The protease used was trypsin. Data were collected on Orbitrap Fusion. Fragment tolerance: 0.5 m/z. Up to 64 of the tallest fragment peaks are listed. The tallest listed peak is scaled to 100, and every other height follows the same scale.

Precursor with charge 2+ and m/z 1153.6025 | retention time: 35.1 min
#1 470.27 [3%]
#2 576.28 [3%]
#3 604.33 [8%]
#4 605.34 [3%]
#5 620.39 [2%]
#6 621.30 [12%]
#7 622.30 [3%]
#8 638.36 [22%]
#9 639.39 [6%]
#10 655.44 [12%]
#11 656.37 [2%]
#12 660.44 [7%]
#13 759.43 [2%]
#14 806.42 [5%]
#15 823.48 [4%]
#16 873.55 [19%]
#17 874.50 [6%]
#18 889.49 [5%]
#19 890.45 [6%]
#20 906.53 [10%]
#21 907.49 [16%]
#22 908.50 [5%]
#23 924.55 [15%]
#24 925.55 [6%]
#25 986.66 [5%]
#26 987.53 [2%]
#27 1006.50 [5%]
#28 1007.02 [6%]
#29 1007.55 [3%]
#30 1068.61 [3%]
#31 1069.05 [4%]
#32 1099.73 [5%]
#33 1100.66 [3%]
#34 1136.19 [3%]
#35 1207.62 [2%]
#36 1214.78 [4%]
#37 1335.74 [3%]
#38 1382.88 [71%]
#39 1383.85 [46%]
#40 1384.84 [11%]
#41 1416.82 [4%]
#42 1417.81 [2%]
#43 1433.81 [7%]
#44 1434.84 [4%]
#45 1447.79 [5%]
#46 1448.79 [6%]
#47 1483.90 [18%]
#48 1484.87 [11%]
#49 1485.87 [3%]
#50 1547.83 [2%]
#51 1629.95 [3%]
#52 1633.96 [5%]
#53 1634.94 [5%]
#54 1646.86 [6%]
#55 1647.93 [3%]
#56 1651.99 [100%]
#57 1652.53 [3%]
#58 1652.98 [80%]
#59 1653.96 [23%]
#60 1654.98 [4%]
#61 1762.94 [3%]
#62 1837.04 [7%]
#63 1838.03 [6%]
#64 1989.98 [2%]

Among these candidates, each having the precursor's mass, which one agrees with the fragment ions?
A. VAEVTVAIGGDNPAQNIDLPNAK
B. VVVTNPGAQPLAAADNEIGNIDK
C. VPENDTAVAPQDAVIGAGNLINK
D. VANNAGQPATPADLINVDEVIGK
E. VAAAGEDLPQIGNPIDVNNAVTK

D.

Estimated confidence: 99%
Peak annotations: 1651.99 [y16]; 1382.88 [y13]; 1383.85 [y13+i]; 638.36 [b7-NH3]; 873.55 [y8]; 1483.90 [y14]; 907.49 [b10-NH3]; 924.55 [b10]; 655.44 [b7]; 1484.87 [y14+i]; 906.53 [b10-H2O]; 660.44 [y6]; 1837.04 [y18]; 1433.81 [b15]; 1838.03 [y18+i]; 639.39 [b7-NH3+i]; 925.55 [b10+i]; 874.50 [y8+i]; 1646.86 [b17]; 806.42 [b9-NH3]; 1099.73 [y10]; 908.50 [b10-NH3+i]; 986.66 [y9]; 1633.96 [y16-H2O]; 823.48 [b9]; 1416.82 [b15-NH3]; 1434.84 [b15+i]; 1214.78 [y11]; 1647.93 [b17+i]; 1629.95 [b17-NH3]; 1100.66 [y10+i]; 470.27 [b5]; 1762.94 [y17-NH3]; 1068.61 [y21^2]; 759.43 [y7]; 1207.62 [b13]; 1417.81 [b15-NH3+i]; 987.53 [y9+i]; 656.37 [b7+i]; 1989.98 [b20]; 1547.83 [b16]